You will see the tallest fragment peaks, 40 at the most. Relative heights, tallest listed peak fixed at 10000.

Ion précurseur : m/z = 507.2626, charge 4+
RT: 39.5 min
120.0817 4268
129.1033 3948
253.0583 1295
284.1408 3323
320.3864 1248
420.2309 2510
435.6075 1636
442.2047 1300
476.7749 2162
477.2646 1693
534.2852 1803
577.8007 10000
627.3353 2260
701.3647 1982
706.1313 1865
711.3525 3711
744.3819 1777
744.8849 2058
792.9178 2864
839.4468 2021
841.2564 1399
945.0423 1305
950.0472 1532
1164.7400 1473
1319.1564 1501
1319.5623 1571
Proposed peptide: TGPWPSFVSDIKQEAAHR
Confidence: highly likely
Formula: C91H136N26O27
Error: +7.1 ppm
Bond coverage: 8 of 17
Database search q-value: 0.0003
Assignments:
120.0817 4268 <imm(F)>
129.1033 3948 <unassigned>
253.0583 1295 <unassigned>
284.1408 3323 <internal-PW>
320.3864 1248 <unassigned>
420.2309 2510 <y7²⁺>
435.6075 1636 <unassigned>
442.2047 1300 <b4>
476.7749 2162 <y8²⁺>
477.2646 1693 <unassigned>
534.2852 1803 <y9²⁺>
577.8007 10000 <y10²⁺>
627.3353 2260 <y11²⁺>
701.3647 1982 <unassigned>
706.1313 1865 <unassigned>
711.3525 3711 <y6>
744.3819 1777 <y13²⁺>
744.8849 2058 <y13²⁺ isotope>
792.9178 2864 <y14²⁺>
839.4468 2021 <y7>
841.2564 1399 <unassigned>
945.0423 1305 <unassigned>
950.0472 1532 <unassigned>
1164.7400 1473 <unassigned>
1319.1564 1501 <unassigned>
1319.5623 1571 <unassigned>

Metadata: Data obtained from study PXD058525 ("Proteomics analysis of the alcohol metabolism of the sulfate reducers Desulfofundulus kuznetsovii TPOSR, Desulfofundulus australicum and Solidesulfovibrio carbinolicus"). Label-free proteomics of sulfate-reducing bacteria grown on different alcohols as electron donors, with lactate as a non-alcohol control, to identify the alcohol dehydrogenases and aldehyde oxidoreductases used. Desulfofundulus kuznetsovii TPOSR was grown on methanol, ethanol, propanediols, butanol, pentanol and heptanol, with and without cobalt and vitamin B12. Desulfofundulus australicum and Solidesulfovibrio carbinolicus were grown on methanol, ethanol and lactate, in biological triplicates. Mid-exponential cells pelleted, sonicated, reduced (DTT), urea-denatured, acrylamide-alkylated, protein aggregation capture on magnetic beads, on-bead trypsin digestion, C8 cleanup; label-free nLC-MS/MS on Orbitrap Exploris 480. Conditions of this sample: material: cells; genotype: wild type; treatment: electron donor: methanol; dose: 20 mM; medium: sulfate basal medium with cobalt and vitamin B12; time: mid-exponential phase. Proteolysis was carried out with trypsin. These are HCD spectra acquired on Orbitrap Exploris 480.